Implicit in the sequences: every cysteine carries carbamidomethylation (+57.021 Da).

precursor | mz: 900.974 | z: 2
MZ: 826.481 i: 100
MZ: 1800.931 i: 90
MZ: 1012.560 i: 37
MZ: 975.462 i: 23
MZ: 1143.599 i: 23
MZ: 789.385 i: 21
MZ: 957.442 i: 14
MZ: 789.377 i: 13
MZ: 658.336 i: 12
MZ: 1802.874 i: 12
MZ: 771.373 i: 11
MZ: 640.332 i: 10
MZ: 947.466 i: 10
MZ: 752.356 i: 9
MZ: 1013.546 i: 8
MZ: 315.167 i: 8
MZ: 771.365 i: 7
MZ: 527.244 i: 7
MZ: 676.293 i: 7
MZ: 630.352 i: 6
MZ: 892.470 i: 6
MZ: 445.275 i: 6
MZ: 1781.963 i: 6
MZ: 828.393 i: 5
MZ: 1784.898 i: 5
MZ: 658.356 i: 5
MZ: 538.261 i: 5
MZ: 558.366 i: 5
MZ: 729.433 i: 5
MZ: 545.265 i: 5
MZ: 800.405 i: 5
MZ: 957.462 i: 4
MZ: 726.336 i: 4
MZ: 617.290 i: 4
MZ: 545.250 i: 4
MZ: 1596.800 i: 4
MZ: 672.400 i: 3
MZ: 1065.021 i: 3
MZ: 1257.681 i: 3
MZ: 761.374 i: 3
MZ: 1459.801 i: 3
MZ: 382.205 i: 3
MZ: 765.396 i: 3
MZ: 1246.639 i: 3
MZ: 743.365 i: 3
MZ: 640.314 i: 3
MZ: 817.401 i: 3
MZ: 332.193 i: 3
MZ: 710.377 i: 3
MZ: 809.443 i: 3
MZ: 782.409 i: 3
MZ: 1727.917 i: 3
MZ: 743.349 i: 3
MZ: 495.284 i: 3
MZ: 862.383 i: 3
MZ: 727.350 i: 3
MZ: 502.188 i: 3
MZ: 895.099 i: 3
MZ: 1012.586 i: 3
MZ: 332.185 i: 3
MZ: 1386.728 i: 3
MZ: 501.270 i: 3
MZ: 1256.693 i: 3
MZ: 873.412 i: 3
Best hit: LGTGSELMWPGNIIQGK 99%
Intensity explained: 70% | Bonds covered: 10 of 16 | Taxon: Chryseobacterium nematophagum | Observed mass: 1799.933 Da | Residues whose order the peaks leave open: L1-T3, G4-E6, Q15-K17
Marked peaks:
MZ: 826.481 i: 100 annotation: y8
MZ: 1800.931 i: 90 annotation: precursor
MZ: 1012.560 i: 37 annotation: y9
MZ: 975.462 i: 23 annotation: b9
MZ: 1143.599 i: 23 annotation: y10
MZ: 789.385 i: 21 annotation: b8
MZ: 957.442 i: 14 annotation: b9-18
MZ: 789.377 i: 13 annotation: n/a
MZ: 658.336 i: 12 annotation: b7
MZ: 1802.874 i: 12 annotation: n/a
MZ: 771.373 i: 11 annotation: b8-18
MZ: 640.332 i: 10 annotation: b7-18
MZ: 947.466 i: 10 annotation: a9
MZ: 752.356 i: 9 annotation: n/a
MZ: 1013.546 i: 8 annotation: n/a
MZ: 315.167 i: 8 annotation: y3-17
MZ: 771.365 i: 7 annotation: n/a
MZ: 527.244 i: 7 annotation: b6-18
MZ: 676.293 i: 7 annotation: n/a
MZ: 630.352 i: 6 annotation: a7
MZ: 892.470 i: 6 annotation: precursor-17^2+
MZ: 445.275 i: 6 annotation: y4
MZ: 1781.963 i: 6 annotation: n/a
MZ: 828.393 i: 5 annotation: n/a
MZ: 1784.898 i: 5 annotation: n/a
MZ: 658.356 i: 5 annotation: n/a
MZ: 538.261 i: 5 annotation: n/a
MZ: 558.366 i: 5 annotation: y5
MZ: 729.433 i: 5 annotation: y7
MZ: 545.265 i: 5 annotation: n/a
MZ: 800.405 i: 5 annotation: n/a
MZ: 957.462 i: 4 annotation: n/a
MZ: 726.336 i: 4 annotation: n/a
MZ: 617.290 i: 4 annotation: n/a
MZ: 545.250 i: 4 annotation: b6
MZ: 1596.800 i: 4 annotation: n/a
MZ: 672.400 i: 3 annotation: y6
MZ: 1065.021 i: 3 annotation: n/a
MZ: 1257.681 i: 3 annotation: n/a
MZ: 761.374 i: 3 annotation: n/a
MZ: 1459.801 i: 3 annotation: n/a
MZ: 382.205 i: 3 annotation: n/a
MZ: 765.396 i: 3 annotation: y14^2+
MZ: 1246.639 i: 3 annotation: n/a
MZ: 743.365 i: 3 annotation: n/a
MZ: 640.314 i: 3 annotation: n/a
MZ: 817.401 i: 3 annotation: n/a
MZ: 332.193 i: 3 annotation: y3
MZ: 710.377 i: 3 annotation: n/a
MZ: 809.443 i: 3 annotation: y8-17
MZ: 782.409 i: 3 annotation: n/a
MZ: 1727.917 i: 3 annotation: n/a
MZ: 743.349 i: 3 annotation: n/a
MZ: 495.284 i: 3 annotation: n/a
MZ: 862.383 i: 3 annotation: n/a
MZ: 727.350 i: 3 annotation: n/a
MZ: 502.188 i: 3 annotation: n/a
MZ: 895.099 i: 3 annotation: n/a
MZ: 1012.586 i: 3 annotation: n/a
MZ: 332.185 i: 3 annotation: n/a
MZ: 1386.728 i: 3 annotation: n/a
MZ: 501.270 i: 3 annotation: n/a
MZ: 1256.693 i: 3 annotation: y11
MZ: 873.412 i: 3 annotation: n/a

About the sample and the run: The sample was sourced from Chryseobacterium nematophagum. Digestion enzyme: trypsin. Spectra were acquired on timsTOF HT.